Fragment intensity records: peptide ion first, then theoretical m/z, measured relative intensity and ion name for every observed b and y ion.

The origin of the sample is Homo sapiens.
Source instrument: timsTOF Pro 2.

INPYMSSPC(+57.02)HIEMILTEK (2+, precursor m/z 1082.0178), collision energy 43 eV
- 377.203 = 100% "y3"
- 488.250 = 58% "b4"
- 490.287 = 88% "y4"
- 619.291 = 45% "b5"
- 793.355 = 100% "b7"
- 1544.745 = 74% "y13"

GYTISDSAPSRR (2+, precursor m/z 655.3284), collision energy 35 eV
- 322.140 = 38% "b3"
- 522.256 = 25% "b5"
- 875.433 = 17% "y8"
- 892.405 = 42% "b9"
- 979.437 = 51% "b10"
- 988.517 = 100% "y9"

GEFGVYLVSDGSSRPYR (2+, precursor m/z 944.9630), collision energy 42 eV
- 435.235 = 87% "y3"
- 490.230 = 100% "b5"
- 653.293 = 52% "b6"
- 766.377 = 57% "b7"
- 822.422 = 34% "y7"
- 865.445 = 52% "b8"
- 1123.549 = 82% "y10"
- 1124.526 = 30% "b11"

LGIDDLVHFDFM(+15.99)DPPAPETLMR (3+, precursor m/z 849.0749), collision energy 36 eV
- 373.697 = 59% "y6++"
- 457.742 = 40% "y8++"
- 506.268 = 44% "y9++"
- 520.291 = 14% "y4"
- 563.782 = 41% "y10++"
- 627.335 = 11% "b6"
- 637.299 = 30% "y11++"
- 649.334 = 19% "y5"
- 710.334 = 38% "b12++"
- 710.834 = 67% "y12++"
- 726.403 = 25% "b7"
- 746.387 = 100% "y6"
- 767.848 = 27% "b13++"
- 768.347 = 47% "y13++"
- 816.374 = 32% "b14++"
- 817.424 = 49% "y7"
- 863.462 = 16% "b8"
- 864.901 = 47% "b15++"
- 910.411 = 30% "y15++"
- 914.476 = 43% "y8"
- 959.945 = 35% "y16++"
- 1010.531 = 29% "b9"
- 1011.529 = 35% "y9"
- 1074.000 = 43% "y18++"
- 1125.557 = 5% "b10"
- 1126.556 = 26% "y10"
- 1131.514 = 39% "y19++"
- 1188.056 = 25% "y20++"
- 1272.626 = 24% "b11"
- 1420.660 = 31% "y12"
- 1534.688 = 16% "b13"
- 1535.687 = 24% "y13"

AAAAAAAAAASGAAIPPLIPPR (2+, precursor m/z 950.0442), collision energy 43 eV
- 214.119 = 69% "b3"
- 285.156 = 67% "b4"
- 356.193 = 63% "b5"
- 369.224 = 100% "y3"
- 427.230 = 33% "b6"
- 498.267 = 35% "b7"
- 569.304 = 39% "b8"
- 640.341 = 13% "b9"
- 711.378 = 44% "b10"
- 789.498 = 68% "y7"
- 798.410 = 35% "b11"
- 855.432 = 18% "b12"
- 902.582 = 53% "y8"
- 926.469 = 25% "b13"
- 973.619 = 16% "y9"
- 997.506 = 15% "b14"
- 1044.656 = 48% "y10"
- 1101.678 = 31% "y11"
- 1110.590 = 37% "b15"
- 1188.710 = 42% "y12"
- 1259.747 = 31% "y13"
- 1330.784 = 21% "y14"
- 1472.858 = 6% "y16"
- 1543.896 = 7% "y17"

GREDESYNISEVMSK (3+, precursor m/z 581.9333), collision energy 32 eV
- 234.145 = 43% "y2"
- 365.185 = 100% "y3"
- 458.199 = 24% "b4"
- 464.254 = 34% "y4"
- 476.194 = 49% "b8++"
- 576.252 = 53% "b10++"
- 587.242 = 12% "b5"
- 593.296 = 42% "y5"
- 674.274 = 34% "b6"
- 680.328 = 28% "y6"
- 793.412 = 29% "y7"
- 837.337 = 77% "b7"
- 907.455 = 16% "y8"
- 951.380 = 57% "b8"
- 1157.551 = 6% "y10"

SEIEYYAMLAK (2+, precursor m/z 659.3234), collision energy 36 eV
- 217.082 = 100% "b2"
- 330.166 = 54% "b3"
- 331.234 = 23% "y3"
- 459.209 = 29% "b4"
- 462.274 = 41% "y4"
- 533.312 = 34% "y5"
- 622.272 = 19% "b5"
- 696.375 = 44% "y6"
- 859.438 = 94% "y7"
- 988.481 = 67% "y8"
- 1101.565 = 38% "y9"

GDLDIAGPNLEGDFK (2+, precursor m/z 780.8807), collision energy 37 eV
- 286.140 = 53% "b3"
- 294.181 = 48% "y2"
- 401.167 = 91% "b4"
- 466.230 = 47% "y4"
- 514.251 = 37% "b5"
- 585.288 = 42% "b6"
- 595.272 = 49% "y5"
- 642.309 = 49% "b7"
- 708.356 = 38% "y6"
- 919.452 = 45% "y8"
- 976.473 = 100% "y9"
- 1047.510 = 41% "y10"
- 1160.595 = 19% "y11"
- 1275.622 = 19% "y12"
- 1388.706 = 22% "y13"

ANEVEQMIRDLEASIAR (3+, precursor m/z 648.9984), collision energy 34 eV
- 315.130 = 21% "b3"
- 414.198 = 20% "b4"
- 446.272 = 35% "y4"
- 515.786 = 54% "y9++"
- 517.309 = 13% "y5"
- 543.241 = 39% "b5"
- 572.328 = 29% "y10++"
- 637.848 = 20% "y11++"
- 646.352 = 66% "y6"
- 701.877 = 39% "y12++"
- 759.436 = 25% "y7"
- 766.398 = 94% "y13++"
- 815.933 = 100% "y14++"
- 874.463 = 12% "y8"
- 880.454 = 52% "y15++"

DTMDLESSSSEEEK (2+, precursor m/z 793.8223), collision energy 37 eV
- 405.198 = 54% "y3"
- 463.149 = 72% "b4"
- 576.233 = 96% "b5"
- 621.273 = 76% "y5"
- 705.276 = 58% "b6"
- 708.305 = 25% "y6"
- 795.337 = 100% "y7"
- 882.369 = 54% "y8"
- 1011.411 = 46% "y9"
- 1124.495 = 56% "y10"
- 1239.522 = 30% "y11"

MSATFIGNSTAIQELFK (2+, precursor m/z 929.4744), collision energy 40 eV
- 219.080 = 17% "b2"
- 290.117 = 20% "b3"
- 294.181 = 67% "y2"
- 391.165 = 58% "b4"
- 407.265 = 43% "y3"
- 536.308 = 23% "y4"
- 538.233 = 83% "b5"
- 651.317 = 88% "b6"
- 664.366 = 86% "y5"
- 708.339 = 14% "b7"
- 777.451 = 100% "y6"
- 822.381 = 13% "b8"
- 848.488 = 61% "y7"
- 909.413 = 28% "b9"
- 949.535 = 50% "y8"
- 1010.461 = 5% "b10"
- 1036.567 = 45% "y9"
- 1081.498 = 13% "b11"
- 1150.610 = 38% "y10"
- 1194.582 = 29% "b12"
- 1207.632 = 96% "y11"
- 1320.716 = 41% "y12"
- 1322.641 = 3% "b13"
- 1451.683 = 5% "b14"
- 1467.784 = 19% "y13"
- 1564.768 = 17% "b15"
- 1568.832 = 2% "y14"
- 1639.869 = 2% "y15"

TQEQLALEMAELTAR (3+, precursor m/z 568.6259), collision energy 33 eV
- 246.156 = 47% "y2"
- 347.204 = 10% "y3"
- 359.156 = 64% "b3"
- 460.288 = 64% "y4"
- 487.215 = 66% "b4"
- 589.330 = 64% "y5"
- 600.299 = 54% "b5"
- 660.367 = 57% "y6"
- 671.336 = 56% "b6"
- 784.420 = 39% "b7"
- 791.408 = 100% "y7"
- 913.463 = 48% "b8"
- 920.451 = 66% "y8"
- 1033.535 = 41% "y9"
- 1217.656 = 33% "y11"

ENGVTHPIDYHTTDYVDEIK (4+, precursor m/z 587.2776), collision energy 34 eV
- 244.093 = 44% "b2"
- 301.114 = 61% "b3"
- 389.239 = 43% "y3"
- 504.266 = 100% "y4"
- 603.335 = 83% "y5"
- 610.793 = 48% "y10++"
- 638.289 = 8% "b6"
- 692.325 = 52% "y11++"
- 735.342 = 69% "b7"
- 749.838 = 27% "y12++"
- 766.398 = 16% "y6"
- 790.852 = 37% "b14++"
- 854.907 = 53% "y14++"
- 881.425 = 26% "y7"
- 923.436 = 32% "y15++"
- 982.473 = 31% "y8"
- 1083.521 = 29% "y9"

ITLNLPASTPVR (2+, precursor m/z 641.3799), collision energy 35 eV
- 328.223 = 5% "b3"
- 371.240 = 56% "y3"
- 442.266 = 100% "b4"
- 472.288 = 34% "y4"
- 555.350 = 25% "b5"
- 559.320 = 31% "y5"
- 630.357 = 16% "y6"
- 723.440 = 45% "b7"
- 727.410 = 93% "y7"
- 840.494 = 37% "y8"
- 954.537 = 74% "y9"
- 1067.621 = 42% "y10"
- 1168.668 = 10% "y11"